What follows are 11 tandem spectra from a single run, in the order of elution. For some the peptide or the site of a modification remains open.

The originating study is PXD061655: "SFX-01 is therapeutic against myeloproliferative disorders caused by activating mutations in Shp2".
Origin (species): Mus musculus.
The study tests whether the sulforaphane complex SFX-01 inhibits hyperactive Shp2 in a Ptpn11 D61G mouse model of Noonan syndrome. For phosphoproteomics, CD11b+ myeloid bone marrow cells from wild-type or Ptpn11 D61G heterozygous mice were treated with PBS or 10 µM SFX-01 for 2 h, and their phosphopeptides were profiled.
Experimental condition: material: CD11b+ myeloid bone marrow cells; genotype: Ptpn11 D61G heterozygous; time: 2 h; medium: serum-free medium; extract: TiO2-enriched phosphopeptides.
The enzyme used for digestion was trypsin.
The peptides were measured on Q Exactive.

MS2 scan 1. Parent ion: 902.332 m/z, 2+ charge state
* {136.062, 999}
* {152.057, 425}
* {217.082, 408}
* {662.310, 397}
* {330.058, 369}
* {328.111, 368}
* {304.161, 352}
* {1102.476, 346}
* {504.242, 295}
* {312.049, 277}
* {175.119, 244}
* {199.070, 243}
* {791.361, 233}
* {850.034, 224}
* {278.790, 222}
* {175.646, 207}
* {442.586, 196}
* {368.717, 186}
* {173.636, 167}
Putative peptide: EESEEGNS[Phospho]AESAAEER
Confidence: fairly high, 90%
Fragment matches: 175.119 = y1 | 304.161 = y2 | 504.242 = y4 | 662.310 = y6 | 791.361 = y7 | 1102.476 = y11-H3PO4 | 328.111 = b3-H2O

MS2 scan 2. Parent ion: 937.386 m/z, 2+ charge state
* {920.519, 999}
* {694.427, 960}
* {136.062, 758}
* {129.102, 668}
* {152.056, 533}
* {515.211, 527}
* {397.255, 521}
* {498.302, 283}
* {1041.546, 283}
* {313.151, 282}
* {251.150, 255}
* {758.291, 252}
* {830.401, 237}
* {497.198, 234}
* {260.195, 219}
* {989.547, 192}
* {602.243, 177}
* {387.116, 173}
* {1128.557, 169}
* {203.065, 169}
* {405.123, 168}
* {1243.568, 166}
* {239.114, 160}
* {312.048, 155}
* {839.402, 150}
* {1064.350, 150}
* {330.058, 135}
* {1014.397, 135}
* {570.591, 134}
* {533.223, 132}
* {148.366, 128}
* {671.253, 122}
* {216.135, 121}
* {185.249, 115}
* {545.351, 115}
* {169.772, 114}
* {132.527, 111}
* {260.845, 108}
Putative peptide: SDDSKSS[Phospho]S[Phospho]PEPVTHLK
Confidence: low, 45%
Other contenders: SDDSKS[Phospho]SS[Phospho]PEPVTHLK [low, 45%]
Fragment matches for the leading candidate: 260.195 = y2 | 397.255 = y3 | 498.302 = y4 | 694.427 = y6 | 920.519 = y8 | 203.065 = b2 | 405.123 = b4 | 533.223 = b5 | 129.102 = y1-H2O | 989.547 = y9-H3PO4 | 1243.568 = y11-H3PO4 | 387.116 = b4-H2O | 515.211 = b5-H2O | 602.243 = b6-H2O | 216.135 = int SK | 239.114 = int TH | 251.150 = int HL

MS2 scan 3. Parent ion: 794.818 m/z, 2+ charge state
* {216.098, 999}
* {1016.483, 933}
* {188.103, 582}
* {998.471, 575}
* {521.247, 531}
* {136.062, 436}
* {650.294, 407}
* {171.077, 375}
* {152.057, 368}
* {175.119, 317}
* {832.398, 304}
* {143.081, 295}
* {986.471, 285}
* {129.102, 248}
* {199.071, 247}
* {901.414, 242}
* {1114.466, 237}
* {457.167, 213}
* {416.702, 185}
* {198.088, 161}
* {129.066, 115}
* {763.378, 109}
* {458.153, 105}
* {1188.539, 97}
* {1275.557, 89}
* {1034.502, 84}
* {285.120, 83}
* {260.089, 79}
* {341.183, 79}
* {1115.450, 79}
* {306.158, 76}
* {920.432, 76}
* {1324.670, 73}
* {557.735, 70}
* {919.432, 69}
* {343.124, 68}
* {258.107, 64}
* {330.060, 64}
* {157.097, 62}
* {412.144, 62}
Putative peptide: NTSGDPSS[Phospho]LESQMR
Confidence: fairly high, 95%
Fragment matches: 175.119 = y1 | 306.158 = y2 | 521.247 = y4 | 650.294 = y5 | 763.378 = y6 | 1114.466 = y9 | 557.735 = y9 2+ | 216.098 = b2 | 832.398 = y7-H3PO4 | 416.702 = y7-H3PO4 2+ | 919.432 = y8-H3PO4 | 1016.483 = y9-H3PO4 | 1188.539 = y11-H3PO4 | 1275.557 = y12-H3PO4 | 198.088 = b2-H2O | 199.071 = b2-NH3 | 285.120 = b3-H2O | 343.124 = b4-NH3 | 457.167 = b5-H2O | 458.153 = b5-NH3 | 188.103 = a2 | 260.089 = int SGD | 920.432 = y8-H3PO4 M+1

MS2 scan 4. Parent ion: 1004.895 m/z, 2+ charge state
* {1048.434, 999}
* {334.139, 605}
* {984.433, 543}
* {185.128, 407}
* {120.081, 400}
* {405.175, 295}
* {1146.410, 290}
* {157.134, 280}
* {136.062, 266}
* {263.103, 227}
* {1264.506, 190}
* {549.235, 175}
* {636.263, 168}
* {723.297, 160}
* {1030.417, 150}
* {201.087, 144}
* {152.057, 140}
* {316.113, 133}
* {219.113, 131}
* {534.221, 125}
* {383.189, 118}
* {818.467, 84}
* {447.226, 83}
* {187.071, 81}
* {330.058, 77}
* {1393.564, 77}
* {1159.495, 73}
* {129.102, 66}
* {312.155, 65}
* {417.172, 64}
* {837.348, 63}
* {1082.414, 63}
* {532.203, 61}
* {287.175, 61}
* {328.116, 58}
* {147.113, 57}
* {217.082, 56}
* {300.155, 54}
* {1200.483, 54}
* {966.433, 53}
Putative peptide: IAFDAESEPNNSSGS[Phospho]M[Oxidation]EK
Confidence: fairly high, 85%
Other contenders: IAFDAESEPNNSS[Phospho]GSM[Oxidation]EK [very low, 10%]
Fragment matches for the leading candidate: 147.113 = y1 | 1146.410 = y10 | 185.128 = b2 | 447.226 = b4 | 129.102 = y1-H2O | 405.175 = y3-H2O | 549.235 = y5-H3PO4 | 636.263 = y6-H3PO4 | 723.297 = y7-H3PO4 | 837.348 = y8-H3PO4 | 1048.434 = y10-H3PO4 | 1082.414 = y10-CH4SO | 1264.506 = y12-H3PO4 | 1393.564 = y13-H3PO4 | 157.134 = a2 | 187.071 = int DA | 201.087 = int AE | 217.082 = int ES | 219.113 = int AF | 263.103 = int FD | 316.113 = int DAE | 334.139 = int AFD | 120.081 = imm(F)

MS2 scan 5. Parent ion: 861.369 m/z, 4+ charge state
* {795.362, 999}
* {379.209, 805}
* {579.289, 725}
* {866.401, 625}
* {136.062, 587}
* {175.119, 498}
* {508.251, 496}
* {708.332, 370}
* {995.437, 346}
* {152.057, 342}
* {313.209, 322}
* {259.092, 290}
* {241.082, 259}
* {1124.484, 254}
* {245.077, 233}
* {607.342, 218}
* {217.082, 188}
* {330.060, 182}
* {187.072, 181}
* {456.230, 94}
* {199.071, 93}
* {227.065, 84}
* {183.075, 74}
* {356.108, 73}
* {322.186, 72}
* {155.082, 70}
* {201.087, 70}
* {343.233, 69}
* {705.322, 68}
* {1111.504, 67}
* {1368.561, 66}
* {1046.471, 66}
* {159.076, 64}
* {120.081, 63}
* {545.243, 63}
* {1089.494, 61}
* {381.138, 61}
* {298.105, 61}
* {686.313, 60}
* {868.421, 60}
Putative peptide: RRPGAS[Phospho]PTGETPTIEEGEEDEEEASEAEGFR
Confidence: fairly high, 95%
Fragment matches: 175.119 = y1 | 322.186 = y2 | 379.209 = y3 | 508.251 = y4 | 579.289 = y5 | 708.332 = y6 | 795.362 = y7 | 866.401 = y8 | 995.437 = y9 | 1124.484 = y10 | 1368.561 = y12 | 313.209 = b2 | 705.322 = b6 | 1089.494 = b10 | 545.243 = b10 2+ | 607.342 = b6-H3PO4 | 686.313 = b13-NH3 2+ | 155.082 = int PG | 159.076 = int TG | 183.075 = int EA-H2O | 187.072 = int GE | 199.071 = int SE-H2O | 201.087 = int EA | 217.082 = int SE | 227.065 = int ED-H2O | 241.082 = int EE-H2O | 245.077 = int ED | 259.092 = int EE | 120.081 = imm(F)

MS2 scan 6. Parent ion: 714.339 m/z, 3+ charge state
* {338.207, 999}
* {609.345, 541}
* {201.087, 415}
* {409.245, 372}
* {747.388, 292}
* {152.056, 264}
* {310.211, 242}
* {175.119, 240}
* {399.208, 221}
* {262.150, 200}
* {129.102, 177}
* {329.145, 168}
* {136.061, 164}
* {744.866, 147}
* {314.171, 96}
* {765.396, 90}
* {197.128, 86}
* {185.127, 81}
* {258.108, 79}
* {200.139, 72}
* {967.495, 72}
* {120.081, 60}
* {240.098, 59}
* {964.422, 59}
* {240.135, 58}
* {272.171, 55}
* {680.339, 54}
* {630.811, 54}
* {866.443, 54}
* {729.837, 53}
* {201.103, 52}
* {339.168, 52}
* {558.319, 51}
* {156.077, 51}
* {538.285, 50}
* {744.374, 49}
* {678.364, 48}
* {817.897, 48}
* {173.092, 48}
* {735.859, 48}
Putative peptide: [Gln->pyro-Glu]-QLLAEQVSSHTTSS[Phospho]PLHSR
Confidence: fairly high, 95%
Fragment matches: 175.119 = y1 | 262.150 = y2 | 399.208 = y3 | 609.345 = y5 | 964.422 = y8 | 338.207 = b3 | 409.245 = b4 | 538.285 = b5 | 678.364 = y6-H3PO4 | 765.396 = y7-H3PO4 | 866.443 = y8-H3PO4 | 967.495 = y9-H3PO4 | 817.897 = y15-H3PO4 2+ | 630.811 = b12-H2O 2+ | 197.128 = a2 | 310.211 = a3 | 173.092 = int AE-CO | 185.127 = int LA | 201.087 = int AE | 240.098 = int EQ-H2O | 258.108 = int EQ | 314.171 = int LAE | 329.145 = int AEQ

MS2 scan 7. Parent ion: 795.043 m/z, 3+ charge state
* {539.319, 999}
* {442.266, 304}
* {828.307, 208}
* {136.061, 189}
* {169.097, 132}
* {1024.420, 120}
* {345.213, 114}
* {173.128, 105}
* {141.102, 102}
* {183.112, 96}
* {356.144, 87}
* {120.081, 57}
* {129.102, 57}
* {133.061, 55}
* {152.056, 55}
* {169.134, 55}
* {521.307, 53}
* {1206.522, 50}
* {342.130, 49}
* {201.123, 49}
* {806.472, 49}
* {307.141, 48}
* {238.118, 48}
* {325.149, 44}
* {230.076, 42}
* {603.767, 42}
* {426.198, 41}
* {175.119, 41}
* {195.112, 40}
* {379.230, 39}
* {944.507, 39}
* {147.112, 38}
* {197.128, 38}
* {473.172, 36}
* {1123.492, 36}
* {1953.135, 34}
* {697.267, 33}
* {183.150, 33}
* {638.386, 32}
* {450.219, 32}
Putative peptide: MPDEPEEPVVTVSS[Phospho]PAVPPPTK
Confidence: low, 55%
Other contenders: MPDEPEEPVVTVS[Phospho]SPAVPPPTK [very low, 20%]; MPDEPEEPVVT[Phospho]VSSPAVPPPTK [very low, 10%]
Fragment matches for the leading candidate: 147.112 = y1 | 345.213 = y3 | 442.266 = y4 | 539.319 = y5 | 638.386 = y6 | 806.472 = y8 | 473.172 = b4 | 828.307 = b7 | 1024.420 = b9 | 1123.492 = b10 | 129.102 = y1-H2O | 521.307 = y5-H2O | 1206.522 = b11-H2O | 141.102 = int PA-CO | 169.097 = int PA | 169.134 = int PV-CO | 173.128 = int VT-CO | 183.112 = int VT-H2O | 195.112 = int PP | 197.128 = int PV | 201.123 = int VT | 342.130 = int PDE | 356.144 = int EPE | 697.267 = int PDEPEE

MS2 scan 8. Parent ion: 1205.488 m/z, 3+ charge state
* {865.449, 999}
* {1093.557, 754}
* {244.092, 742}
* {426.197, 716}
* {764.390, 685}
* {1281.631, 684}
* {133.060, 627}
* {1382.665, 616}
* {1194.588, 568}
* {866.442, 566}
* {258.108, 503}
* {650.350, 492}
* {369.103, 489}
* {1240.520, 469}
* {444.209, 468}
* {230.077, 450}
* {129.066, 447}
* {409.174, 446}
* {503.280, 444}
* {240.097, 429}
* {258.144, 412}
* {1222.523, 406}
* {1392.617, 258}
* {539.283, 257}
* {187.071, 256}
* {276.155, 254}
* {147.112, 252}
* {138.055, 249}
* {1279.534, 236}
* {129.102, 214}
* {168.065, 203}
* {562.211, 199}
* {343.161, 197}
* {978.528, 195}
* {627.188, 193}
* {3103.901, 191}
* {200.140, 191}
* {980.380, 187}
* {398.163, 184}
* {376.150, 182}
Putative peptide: EQTGQMADHLEGLS[Phospho]S[Phospho]DDEETSTDITNFNLEK
Confidence: medium, 75%
Other contenders: EQT[Phospho]GQMADHLEGLSS[Phospho]DDEETSTDITNFNLEK [very low, 5%]; other [very low, 20%]
Fragment matches for the leading candidate: 147.112 = y1 | 276.155 = y2 | 503.280 = y4 | 650.350 = y5 | 764.390 = y6 | 865.449 = y7 | 978.528 = y8 | 1093.557 = y9 | 1194.588 = y10 | 1281.631 = y11 | 1382.665 = y12 | 258.108 = b2 | 1240.520 = b11 | 129.102 = y1-H2O | 258.144 = y2-H2O | 240.097 = b2-H2O | 398.163 = b4-H2O | 980.380 = b9-H2O | 1222.523 = b11-H2O | 1279.534 = b12-H2O | 1392.617 = b13-H2O | 187.071 = int AD | 444.209 = int DITN

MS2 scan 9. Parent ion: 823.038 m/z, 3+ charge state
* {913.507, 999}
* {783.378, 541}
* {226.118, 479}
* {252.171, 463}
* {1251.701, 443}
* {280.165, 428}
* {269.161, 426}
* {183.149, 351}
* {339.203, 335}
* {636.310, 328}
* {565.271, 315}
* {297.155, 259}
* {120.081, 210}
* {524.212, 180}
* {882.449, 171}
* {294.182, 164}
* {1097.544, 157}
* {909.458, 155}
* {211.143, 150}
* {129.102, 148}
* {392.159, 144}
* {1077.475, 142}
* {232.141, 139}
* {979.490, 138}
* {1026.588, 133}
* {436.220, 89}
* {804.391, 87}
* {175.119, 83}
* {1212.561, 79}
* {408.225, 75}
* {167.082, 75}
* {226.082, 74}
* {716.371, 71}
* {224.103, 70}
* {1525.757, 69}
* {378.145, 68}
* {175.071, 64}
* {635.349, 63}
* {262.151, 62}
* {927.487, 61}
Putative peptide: SSS[Phospho]PIPLT[Phospho]PSKDGSAVFAGFEGR
Confidence: low, 55%
Other contenders: SSS[Phospho]PIPLTPS[Phospho]KDGSAVFAGFEGR [very low, 35%]
Fragment matches for the leading candidate: 175.119 = y1 | 232.141 = y2 | 565.271 = y5 | 636.310 = y6 | 783.378 = y7 | 882.449 = y8 | 1097.544 = y11 | 1212.561 = y12 | 175.071 = b2 | 804.391 = y16-H3PO4 2+ | 909.458 = y18-H3PO4 2+ | 378.145 = int S[Phospho]PI | 392.159 = int PLT[Phospho] | 120.081 = imm(F)

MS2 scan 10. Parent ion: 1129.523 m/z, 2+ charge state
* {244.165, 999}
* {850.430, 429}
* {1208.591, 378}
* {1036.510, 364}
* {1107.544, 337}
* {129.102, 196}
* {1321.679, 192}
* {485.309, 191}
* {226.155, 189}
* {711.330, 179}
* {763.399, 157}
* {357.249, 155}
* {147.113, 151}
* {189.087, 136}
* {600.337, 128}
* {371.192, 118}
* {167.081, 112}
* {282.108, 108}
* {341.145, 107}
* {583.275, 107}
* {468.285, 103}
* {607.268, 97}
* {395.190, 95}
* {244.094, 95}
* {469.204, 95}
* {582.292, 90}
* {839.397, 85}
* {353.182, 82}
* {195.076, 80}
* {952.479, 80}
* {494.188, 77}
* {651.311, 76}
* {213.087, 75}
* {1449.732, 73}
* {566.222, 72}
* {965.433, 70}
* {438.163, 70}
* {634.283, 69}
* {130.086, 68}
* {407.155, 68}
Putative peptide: STLS[Phospho]PDQQLTAWSYDQLPK
Confidence: high, 99%
Fragment matches: 147.113 = y1 | 244.165 = y2 | 357.249 = y3 | 485.309 = y4 | 600.337 = y5 | 763.399 = y6 | 850.430 = y7 | 1036.510 = y8 | 1107.544 = y9 | 1208.591 = y10 | 1321.679 = y11 | 1449.732 = y12 | 189.087 = b2 | 566.222 = b5 | 129.102 = y1-H2O | 130.086 = y1-NH3 | 226.155 = y2-H2O | 468.285 = y4-NH3 | 371.192 = b4-H3PO4 | 583.275 = b6-H3PO4 | 711.330 = b7-H3PO4 | 839.397 = b8-H3PO4 | 952.479 = b9-H3PO4 | 213.087 = int PD | 244.094 = int DQ | 341.145 = int PDQ | 407.155 = int YDQ | 469.204 = int PDQQ | 494.188 = int SYDQ | 582.292 = int PDQQL

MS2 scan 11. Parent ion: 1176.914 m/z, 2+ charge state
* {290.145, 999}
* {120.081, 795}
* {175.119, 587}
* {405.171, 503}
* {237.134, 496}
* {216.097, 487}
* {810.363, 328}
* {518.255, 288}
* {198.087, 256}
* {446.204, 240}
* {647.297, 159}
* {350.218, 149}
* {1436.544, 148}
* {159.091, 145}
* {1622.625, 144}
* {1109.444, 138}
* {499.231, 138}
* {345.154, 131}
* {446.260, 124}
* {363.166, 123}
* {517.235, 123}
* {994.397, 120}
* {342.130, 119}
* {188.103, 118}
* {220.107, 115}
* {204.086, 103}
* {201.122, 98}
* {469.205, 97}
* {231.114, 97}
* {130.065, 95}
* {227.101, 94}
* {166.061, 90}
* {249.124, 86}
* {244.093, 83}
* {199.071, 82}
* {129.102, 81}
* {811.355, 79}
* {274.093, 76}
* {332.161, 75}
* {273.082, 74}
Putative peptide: NTFTAWS[Phospho]EEDS[Phospho]DYEIDDR
Confidence: medium, 75%
Other contenders: NTFT[Phospho]AWSEEDS[Phospho]DYEIDDR [very low, 20%]
Fragment matches for the leading candidate: 175.119 = y1 | 290.145 = y2 | 405.171 = y3 | 518.255 = y4 | 647.297 = y5 | 810.363 = y6 | 216.097 = b2 | 363.166 = b3 | 1109.444 = y9-H3PO4 | 198.087 = b2-H2O | 199.071 = b2-NH3 | 345.154 = b3-H2O | 446.204 = b4-H2O | 517.235 = b5-H2O | 188.103 = a2 | 231.114 = int TF-H2O | 249.124 = int TF | 120.081 = imm(F) | 159.091 = imm(W)